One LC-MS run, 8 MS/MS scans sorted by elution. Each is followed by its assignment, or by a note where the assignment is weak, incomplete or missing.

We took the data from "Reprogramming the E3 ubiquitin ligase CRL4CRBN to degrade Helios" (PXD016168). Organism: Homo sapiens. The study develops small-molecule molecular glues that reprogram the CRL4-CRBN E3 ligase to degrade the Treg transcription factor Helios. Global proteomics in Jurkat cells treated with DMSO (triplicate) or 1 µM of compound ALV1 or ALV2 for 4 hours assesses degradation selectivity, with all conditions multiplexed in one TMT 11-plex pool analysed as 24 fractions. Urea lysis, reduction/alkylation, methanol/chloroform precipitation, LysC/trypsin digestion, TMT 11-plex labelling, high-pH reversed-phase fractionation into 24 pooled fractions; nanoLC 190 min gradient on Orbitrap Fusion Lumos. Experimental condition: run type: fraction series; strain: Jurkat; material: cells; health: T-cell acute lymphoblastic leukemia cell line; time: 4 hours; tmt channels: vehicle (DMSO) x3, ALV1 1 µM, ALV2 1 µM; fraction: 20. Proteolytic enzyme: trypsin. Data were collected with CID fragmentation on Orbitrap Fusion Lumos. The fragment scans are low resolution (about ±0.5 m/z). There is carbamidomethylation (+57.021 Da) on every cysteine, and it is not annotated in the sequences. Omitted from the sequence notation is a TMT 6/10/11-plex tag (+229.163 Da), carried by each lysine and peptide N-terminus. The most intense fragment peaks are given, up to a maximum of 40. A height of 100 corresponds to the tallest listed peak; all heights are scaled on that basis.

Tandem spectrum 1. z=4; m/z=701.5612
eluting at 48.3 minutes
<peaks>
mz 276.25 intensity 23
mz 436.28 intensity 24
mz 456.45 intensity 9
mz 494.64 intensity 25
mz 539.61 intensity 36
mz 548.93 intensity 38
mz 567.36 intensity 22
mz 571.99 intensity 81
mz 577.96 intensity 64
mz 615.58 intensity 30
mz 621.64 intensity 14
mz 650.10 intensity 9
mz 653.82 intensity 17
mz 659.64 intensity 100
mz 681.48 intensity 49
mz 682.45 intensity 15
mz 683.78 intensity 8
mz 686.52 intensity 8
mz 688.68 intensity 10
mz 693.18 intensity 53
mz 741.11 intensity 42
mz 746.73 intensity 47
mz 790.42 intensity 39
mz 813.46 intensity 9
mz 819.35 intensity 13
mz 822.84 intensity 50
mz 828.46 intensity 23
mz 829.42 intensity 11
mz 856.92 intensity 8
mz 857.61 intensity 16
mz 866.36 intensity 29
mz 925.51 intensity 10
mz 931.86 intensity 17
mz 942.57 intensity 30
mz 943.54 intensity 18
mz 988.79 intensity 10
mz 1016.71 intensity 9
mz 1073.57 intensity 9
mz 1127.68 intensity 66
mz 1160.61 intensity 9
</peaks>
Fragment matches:
659.64 b17+++
577.96 b15+++
822.84 b14++
681.48 y6+
741.11 b13++
790.42 b20+++
548.93 b14+++
942.57 y8+
866.36 b15++
494.64 b13+++
436.28 y4+
828.46 y7+
567.36 y5+
943.54 y8+ iso1
931.86 b16++
682.45 y6+ iso1
621.64 b16+++
819.35 b21+++
829.42 y7+ iso1
988.79 b17++
925.51 y8-NH3+
1073.57 y9+
1160.61 y10+
856.92 b15-H2O++
Proposed peptide: GPPSR[Methyl]GGHM[Oxidation]DDGGYSMNFNMSSSR [0.30]

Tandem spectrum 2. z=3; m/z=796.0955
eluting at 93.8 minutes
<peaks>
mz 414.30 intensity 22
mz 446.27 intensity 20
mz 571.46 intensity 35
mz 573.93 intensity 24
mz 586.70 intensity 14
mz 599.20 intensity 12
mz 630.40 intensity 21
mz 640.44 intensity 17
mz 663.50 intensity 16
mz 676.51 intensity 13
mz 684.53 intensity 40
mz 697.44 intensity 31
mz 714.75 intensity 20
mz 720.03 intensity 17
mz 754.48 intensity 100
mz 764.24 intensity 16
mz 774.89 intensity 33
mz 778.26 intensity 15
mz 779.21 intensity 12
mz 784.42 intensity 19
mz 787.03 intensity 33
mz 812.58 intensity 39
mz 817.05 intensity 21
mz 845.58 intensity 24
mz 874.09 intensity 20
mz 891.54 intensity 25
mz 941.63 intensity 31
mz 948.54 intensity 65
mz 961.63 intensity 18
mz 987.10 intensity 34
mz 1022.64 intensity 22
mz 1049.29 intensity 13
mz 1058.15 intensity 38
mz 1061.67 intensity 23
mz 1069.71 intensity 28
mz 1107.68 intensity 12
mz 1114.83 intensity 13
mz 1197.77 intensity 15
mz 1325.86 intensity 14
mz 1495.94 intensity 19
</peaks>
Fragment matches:
754.48 y8+
948.54 y10+
684.53 b4+
812.58 b5+
1058.15 b18++
571.46 b3+
987.10 b16++
697.44 y7+
941.63 b6+
1069.71 b7+
891.54 y9+
845.58 b13++
1061.67 y11+
414.30 y4+
1022.64 b17++
817.05 b12++
874.09 b14++
446.27 y9++
1495.94 b11+
640.44 y6+
720.03 b10++
663.50 b9++
1197.77 b8+
1325.86 b9+
1049.29 b18-H2O++
Proposed peptide: DILLQQ[Deamidated]QQQLGHGGPEAAPR [0.70]; DILLQQQ[Deamidated]QQLGHGGPEAAPR [0.15]; DILLQ[Deamidated]QQQQLGHGGPEAAPR [0.05]
Same sequence; the site is what is uncertain.

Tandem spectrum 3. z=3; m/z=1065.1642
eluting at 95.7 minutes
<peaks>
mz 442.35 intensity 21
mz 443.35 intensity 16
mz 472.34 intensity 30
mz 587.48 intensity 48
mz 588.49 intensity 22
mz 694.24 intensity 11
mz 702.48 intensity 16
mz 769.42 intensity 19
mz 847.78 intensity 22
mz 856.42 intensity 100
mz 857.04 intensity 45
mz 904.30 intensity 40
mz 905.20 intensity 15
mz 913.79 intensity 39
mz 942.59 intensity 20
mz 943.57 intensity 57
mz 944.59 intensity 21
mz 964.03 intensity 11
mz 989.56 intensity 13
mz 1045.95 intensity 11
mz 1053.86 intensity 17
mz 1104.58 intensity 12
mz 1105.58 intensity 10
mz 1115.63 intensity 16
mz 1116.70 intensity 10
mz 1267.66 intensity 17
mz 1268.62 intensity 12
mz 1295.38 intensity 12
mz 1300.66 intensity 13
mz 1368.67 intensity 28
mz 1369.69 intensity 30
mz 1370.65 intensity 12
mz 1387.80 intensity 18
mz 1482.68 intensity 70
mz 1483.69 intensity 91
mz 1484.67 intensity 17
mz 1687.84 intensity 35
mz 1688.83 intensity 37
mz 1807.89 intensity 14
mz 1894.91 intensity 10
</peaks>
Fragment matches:
856.42 y15++
1482.68 b10+
943.57 y7+
587.48 y3+
904.30 b13++
913.79 y16++
472.34 y7++ or y2-H2O+
1368.67 b9+
588.49 y3+ iso1
847.78 b12++ or y15-H2O++
442.35 b2-NH3+
944.59 y7+ iso1
1387.80 y12+
1267.66 b8+
1115.63 y9+
702.48 y4+
1300.66 y11+
989.56 b6+
1295.38 b22-H2O++ or y22-H2O++
1268.62 b8+ iso1
1104.58 b7+
964.03 y17++
1045.95 y18++
694.24 y12++
1105.58 b7+ iso1
1116.70 y9+ iso1
Proposed peptide: NDQDTWDYTNPNLSGQGDPGSN[Deamidated]PNK [0.60]; NDQDTWDYTNPNLSGQGDPGSNPN[Deamidated]K [0.30]
Same sequence; the site is what is uncertain.

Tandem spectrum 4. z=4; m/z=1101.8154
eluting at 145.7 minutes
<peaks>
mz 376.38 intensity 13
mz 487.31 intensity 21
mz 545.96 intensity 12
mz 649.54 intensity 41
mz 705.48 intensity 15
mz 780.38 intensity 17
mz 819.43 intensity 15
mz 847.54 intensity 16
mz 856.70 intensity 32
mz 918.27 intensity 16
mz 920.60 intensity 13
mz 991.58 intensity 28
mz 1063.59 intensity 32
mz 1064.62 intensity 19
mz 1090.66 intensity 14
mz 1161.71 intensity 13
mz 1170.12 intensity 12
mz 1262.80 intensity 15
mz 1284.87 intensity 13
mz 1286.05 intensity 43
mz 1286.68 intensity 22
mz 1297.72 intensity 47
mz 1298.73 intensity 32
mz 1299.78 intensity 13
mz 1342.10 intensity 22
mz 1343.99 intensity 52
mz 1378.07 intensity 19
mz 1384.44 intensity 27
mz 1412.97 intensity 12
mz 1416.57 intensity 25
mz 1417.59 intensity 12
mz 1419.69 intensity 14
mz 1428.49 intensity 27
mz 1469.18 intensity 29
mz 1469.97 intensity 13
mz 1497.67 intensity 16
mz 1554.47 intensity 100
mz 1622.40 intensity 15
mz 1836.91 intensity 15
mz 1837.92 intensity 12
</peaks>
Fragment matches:
1554.47 b28++
1343.99 b36+++
1297.72 y9+
1286.05 b22++
649.54 y9++
1298.73 y9+ iso1
1063.59 y7+
1469.18 b26++
991.58 b9+
1428.49 y22++
1384.44 b24++
1342.10 y20++
1378.07 y21++
1064.62 y7+ iso1
1497.67 b27++
847.54 y5+
819.43 b7+
705.48 b5+
1622.40 y26++
1262.80 b12+ or b34+++
1836.91 b18+
1090.66 b10+
1161.71 b11+
376.38 y1+
1284.87 y19++
920.60 b8+
1837.92 b18+ iso1
545.96 b10++
1412.97 b25++
Proposed peptide: TGGMEGGTAVATSSLTADN[Deamidated]DFKPVGIGLPHSENNQDK [0.70]

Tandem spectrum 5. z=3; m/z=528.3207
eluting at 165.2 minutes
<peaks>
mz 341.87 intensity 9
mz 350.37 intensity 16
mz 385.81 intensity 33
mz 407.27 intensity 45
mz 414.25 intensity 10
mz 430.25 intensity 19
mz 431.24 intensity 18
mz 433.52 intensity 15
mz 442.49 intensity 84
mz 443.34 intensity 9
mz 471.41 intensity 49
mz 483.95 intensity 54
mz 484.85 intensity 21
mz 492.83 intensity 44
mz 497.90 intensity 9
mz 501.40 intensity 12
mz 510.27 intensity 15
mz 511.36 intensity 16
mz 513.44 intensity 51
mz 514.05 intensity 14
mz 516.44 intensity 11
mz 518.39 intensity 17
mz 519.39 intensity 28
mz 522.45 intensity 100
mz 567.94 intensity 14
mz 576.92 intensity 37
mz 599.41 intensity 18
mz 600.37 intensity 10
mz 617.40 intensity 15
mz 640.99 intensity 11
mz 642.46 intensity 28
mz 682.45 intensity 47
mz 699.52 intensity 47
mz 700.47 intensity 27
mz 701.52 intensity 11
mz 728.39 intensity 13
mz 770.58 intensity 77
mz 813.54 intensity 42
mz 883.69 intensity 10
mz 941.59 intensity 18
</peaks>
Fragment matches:
522.45 precursor-H2O+++
442.49 b7++
770.58 b6+
483.95 b8++
471.41 y9++
699.52 b5+
407.27 y7++
813.54 y7+
576.92 b10++
385.81 b6++
642.46 b4+
430.25 b2+
941.59 y9+
599.41 y5-H2O+
431.24 y3+
518.39 b9-H2O++
511.36 b3-H2O+
433.52 b7-H2O++
617.40 y5+
567.94 b10-H2O++
501.40 a3+
640.99 b11++
414.25 y3-NH3+
883.69 b7+
Proposed peptide: LSVLGAIT[Dehydrated]SVQQR [0.75]; LSVLGAITS[Dehydrated]VQQR [0.10]
Same sequence; the site is what is uncertain.

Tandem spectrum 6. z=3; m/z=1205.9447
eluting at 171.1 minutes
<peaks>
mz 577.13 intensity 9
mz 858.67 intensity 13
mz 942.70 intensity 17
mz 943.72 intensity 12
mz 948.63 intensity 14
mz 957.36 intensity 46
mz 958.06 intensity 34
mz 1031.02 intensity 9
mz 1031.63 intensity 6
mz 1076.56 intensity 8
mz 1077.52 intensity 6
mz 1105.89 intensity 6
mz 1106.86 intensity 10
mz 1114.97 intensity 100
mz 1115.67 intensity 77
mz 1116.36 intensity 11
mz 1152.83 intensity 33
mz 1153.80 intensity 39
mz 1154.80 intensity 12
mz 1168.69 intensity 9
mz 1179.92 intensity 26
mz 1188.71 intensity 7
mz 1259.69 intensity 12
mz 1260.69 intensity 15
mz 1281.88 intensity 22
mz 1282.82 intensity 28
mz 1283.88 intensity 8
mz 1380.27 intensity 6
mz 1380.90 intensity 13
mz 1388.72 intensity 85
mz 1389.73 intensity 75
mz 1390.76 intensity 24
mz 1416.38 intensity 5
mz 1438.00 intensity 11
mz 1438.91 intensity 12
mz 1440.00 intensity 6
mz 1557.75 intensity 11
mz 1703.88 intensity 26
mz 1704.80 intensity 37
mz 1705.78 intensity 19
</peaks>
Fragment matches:
1114.97 y18++
1388.72 b12+
1389.73 b12+ iso1
957.36 y15++
958.06 b17++
1152.83 y8+
1703.88 b15+
1281.88 y9+
942.70 y6+
858.67 b6+
1380.90 y10+
943.72 y6+ iso1
1259.69 b11+
1438.91 y11+ iso1
1438.00 y11+
1031.02 y16++
577.13 y8++
1188.71 b10+
1105.89 y18-H2O++
Proposed peptide: EEEGLAN[Deamidated]GSAAEPAM[Oxidation]PNTYGVEPLPQEVLK [0.70]

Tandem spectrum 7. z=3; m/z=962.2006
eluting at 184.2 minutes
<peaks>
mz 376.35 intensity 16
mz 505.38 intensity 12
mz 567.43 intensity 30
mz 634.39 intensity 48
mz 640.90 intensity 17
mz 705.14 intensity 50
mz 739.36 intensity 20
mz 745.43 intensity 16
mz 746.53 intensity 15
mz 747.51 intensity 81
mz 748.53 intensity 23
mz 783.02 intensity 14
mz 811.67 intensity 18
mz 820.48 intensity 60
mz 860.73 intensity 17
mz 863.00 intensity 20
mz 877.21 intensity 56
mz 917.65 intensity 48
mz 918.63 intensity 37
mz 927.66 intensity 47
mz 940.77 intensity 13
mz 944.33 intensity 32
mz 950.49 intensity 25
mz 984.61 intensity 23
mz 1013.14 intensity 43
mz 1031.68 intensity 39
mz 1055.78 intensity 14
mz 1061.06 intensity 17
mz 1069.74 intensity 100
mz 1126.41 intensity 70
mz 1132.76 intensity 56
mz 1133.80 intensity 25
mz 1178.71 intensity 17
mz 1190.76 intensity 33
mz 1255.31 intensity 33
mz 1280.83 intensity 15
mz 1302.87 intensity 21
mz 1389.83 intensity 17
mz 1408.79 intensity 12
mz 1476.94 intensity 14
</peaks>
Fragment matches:
1069.74 b19++
747.51 y4+
1126.41 y19++ or b20++
820.48 b6+ or b14++
877.21 b15++
1132.76 y8+
705.14 b11++
634.39 y3+
917.65 y6+
927.66 b16++
1013.14 b18++
1031.68 y7+
1190.76 b21++
1255.31 b22++
984.61 b17++
1302.87 y10+
739.36 y12++ or b12-H2O++
811.67 b14-H2O++
640.90 b10++
1389.83 y11+
860.73 y5+
376.35 y1+
1280.83 b10+
783.02 b13-H2O++
1476.94 y12+
505.38 y2+
1408.79 b11+
Proposed peptide: GPHLAN[Deamidated]SILFQSSGLTNGIIEEK [0.45]

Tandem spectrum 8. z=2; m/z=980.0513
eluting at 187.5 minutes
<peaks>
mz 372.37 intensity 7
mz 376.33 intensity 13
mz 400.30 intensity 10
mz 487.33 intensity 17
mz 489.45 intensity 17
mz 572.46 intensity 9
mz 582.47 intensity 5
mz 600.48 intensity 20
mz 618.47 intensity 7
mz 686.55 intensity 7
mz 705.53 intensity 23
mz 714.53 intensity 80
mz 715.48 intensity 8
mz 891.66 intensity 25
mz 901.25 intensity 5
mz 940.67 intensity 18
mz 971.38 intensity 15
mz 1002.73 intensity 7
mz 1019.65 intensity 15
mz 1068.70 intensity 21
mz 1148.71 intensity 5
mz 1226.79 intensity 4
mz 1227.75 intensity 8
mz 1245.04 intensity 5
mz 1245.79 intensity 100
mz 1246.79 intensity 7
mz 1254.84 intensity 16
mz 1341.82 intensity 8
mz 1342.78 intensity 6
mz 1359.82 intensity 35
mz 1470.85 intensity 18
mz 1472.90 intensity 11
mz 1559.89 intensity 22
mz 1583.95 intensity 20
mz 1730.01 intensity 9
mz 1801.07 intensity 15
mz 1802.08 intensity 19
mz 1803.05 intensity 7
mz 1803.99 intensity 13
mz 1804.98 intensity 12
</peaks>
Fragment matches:
1245.79 y8+
714.53 b5+
1359.82 y9+
891.66 y5+
705.53 y4+
1559.89 y11+
1068.70 b8+
600.48 b4+
1583.95 b12+
1470.85 b11+
940.67 b7+
487.33 b3+
489.45 y2+
1254.84 b9+
971.38 precursor-H2O++
1019.65 y6+
376.33 y1+
1472.90 y10+
400.30 b2+
572.46 a4+
1227.75 y8-H2O+
715.48 b5+ iso1
372.37 a2+
1246.79 y8+ iso1
686.55 a5+
618.47 y3+
1002.73 y6-NH3+
1148.71 y7+
582.47 b4-H2O+
1226.79 a9+
Proposed peptide: GISLNPEQWSQ[Deamidated]LK [0.99]
Precursor error: +0.1 ppm
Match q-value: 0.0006